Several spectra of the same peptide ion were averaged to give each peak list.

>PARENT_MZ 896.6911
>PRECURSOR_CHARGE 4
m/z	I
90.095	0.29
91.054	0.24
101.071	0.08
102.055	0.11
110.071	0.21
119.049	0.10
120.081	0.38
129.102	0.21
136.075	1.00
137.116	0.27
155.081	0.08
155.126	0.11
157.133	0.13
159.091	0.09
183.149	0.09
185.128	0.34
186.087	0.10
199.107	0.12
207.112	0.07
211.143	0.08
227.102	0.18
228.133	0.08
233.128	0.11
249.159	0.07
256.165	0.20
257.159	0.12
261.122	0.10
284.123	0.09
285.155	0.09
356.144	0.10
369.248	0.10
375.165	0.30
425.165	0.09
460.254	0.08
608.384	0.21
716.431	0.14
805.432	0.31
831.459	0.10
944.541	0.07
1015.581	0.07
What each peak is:
ion	m/z
immonium Q	101.071
immonium E	102.055
immonium H	110.071
immonium F	120.081
immonium Y	136.075
y1-H2O	137.116
y1	155.126
b4^2	233.128
int(NVA)	285.155
int(PEE)	356.144
int(PYN)	375.165
y6	805.432
Peptide matches:
1. DK(+8)NVAVFDTAFHQTMPEESYLYALPYNLYK(+8) (60%)

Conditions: Sample from Escherichia coli. Spectra were acquired by HCD fragmentation.